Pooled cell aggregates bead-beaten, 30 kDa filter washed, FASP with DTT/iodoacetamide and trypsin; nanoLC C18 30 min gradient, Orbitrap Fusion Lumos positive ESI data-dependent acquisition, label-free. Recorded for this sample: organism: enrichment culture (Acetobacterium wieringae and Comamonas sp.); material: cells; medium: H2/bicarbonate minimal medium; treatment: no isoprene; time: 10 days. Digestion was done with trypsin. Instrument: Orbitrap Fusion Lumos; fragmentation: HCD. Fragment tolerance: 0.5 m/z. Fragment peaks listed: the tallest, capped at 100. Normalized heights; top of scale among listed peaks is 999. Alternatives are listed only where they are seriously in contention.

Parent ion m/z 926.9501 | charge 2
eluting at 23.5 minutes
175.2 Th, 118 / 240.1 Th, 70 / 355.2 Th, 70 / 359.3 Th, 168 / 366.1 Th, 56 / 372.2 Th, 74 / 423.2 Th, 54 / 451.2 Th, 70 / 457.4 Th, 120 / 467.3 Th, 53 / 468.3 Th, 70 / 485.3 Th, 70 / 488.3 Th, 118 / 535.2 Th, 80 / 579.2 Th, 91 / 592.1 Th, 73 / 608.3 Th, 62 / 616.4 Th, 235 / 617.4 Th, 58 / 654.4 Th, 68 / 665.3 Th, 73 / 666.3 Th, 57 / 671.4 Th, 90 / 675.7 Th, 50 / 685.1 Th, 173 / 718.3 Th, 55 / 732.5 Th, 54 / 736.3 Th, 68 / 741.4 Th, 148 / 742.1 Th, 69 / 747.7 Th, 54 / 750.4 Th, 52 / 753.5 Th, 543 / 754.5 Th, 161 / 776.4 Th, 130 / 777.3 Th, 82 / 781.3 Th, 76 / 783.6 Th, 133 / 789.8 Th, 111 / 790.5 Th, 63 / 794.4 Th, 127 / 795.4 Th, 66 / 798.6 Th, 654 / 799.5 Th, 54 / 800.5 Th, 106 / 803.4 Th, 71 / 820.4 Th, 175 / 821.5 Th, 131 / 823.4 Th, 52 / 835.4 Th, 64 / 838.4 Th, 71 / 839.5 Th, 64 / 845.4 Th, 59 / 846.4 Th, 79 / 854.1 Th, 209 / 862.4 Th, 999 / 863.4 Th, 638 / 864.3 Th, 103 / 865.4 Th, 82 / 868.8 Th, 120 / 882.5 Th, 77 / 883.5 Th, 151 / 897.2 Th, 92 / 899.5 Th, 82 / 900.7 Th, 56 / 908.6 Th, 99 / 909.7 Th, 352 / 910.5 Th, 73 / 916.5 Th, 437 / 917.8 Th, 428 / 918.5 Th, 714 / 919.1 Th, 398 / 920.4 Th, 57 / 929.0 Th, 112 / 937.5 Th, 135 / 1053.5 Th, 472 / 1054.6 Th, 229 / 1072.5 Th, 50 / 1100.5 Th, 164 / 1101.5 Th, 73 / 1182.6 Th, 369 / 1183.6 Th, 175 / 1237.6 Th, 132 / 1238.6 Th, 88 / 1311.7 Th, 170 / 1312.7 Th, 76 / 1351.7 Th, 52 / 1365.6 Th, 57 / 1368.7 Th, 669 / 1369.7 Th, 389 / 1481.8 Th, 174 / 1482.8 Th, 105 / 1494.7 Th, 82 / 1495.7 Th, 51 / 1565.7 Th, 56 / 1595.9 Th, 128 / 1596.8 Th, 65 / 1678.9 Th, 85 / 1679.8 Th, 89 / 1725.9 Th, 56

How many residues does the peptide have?
It contains 15 residues.

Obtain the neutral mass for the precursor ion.
By the relation M = (m/z − 1.00728) × 2, M is 1851.886 Da.

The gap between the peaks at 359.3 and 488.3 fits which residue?
Subtraction gives 129.0, which matches the residue mass of glutamate (E) (129.0).

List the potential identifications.
KENLGEEHYHQEALR
Assignment confidence: 0.99

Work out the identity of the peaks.
175.2 = y1 | 240.1 = b2-H2O | 355.2 = b3-NH3 | 359.3 = y3 | 372.2 = b3 | 457.4 = a4 | 467.3 = b4-H2O | 468.3 = b4-NH3 | 485.3 = b4 | 488.3 = y4 | 592.1 = y9(2+) | 616.4 = y5 | 617.4 = y5 iso1 | 654.4 = b6-NH3 | 671.4 = b6 | 685.1 = y11(2+) | 741.4 = y12(2+) | 753.5 = y6 | 754.5 = y6 iso1 | 783.6 = b13(2+) | 798.6 = y13(2+) | 800.5 = b7 | 854.1 = y14-H2O(2+) | 899.5 = y7-NH3 | 900.7 = y7-NH3 iso1 | 916.5 = y7 | 917.8 = parent-H2O(2+) | 920.4 = b8-NH3 | 937.5 = b8 | 1053.5 = y8 | 1054.6 = y8 iso1 | 1072.5 = a9 | 1100.5 = b9 | 1101.5 = b9 iso1 | 1182.6 = y9 | 1183.6 = y9 iso1 | 1237.6 = b10 | 1238.6 = b10 iso1 | 1311.7 = y10 | 1312.7 = y10 iso1 | 1351.7 = y11-NH3 | 1365.6 = b11 | 1368.7 = y11 | 1369.7 = y11 iso1 | 1481.8 = y12 | 1482.8 = y12 iso1 | 1494.7 = b12 | 1495.7 = b12 iso1 | 1565.7 = b13 | 1595.9 = y13 | 1596.8 = y13 iso1 | 1678.9 = b14 | 1679.8 = b14 iso1

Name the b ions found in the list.
b3, b4, b6, b7, b8, b9, b10, b11, b12, b13 and b14.

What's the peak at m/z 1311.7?
That peak, m/z 1311.7, is y10: the last 10 residues (EEHYHQEALR), charge 1+.

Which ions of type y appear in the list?
y1, y3, y4, y5, y6, y7, y8, y9, y10, y11, y12 and y13.

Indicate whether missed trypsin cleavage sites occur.
Uncut after K1; total 1.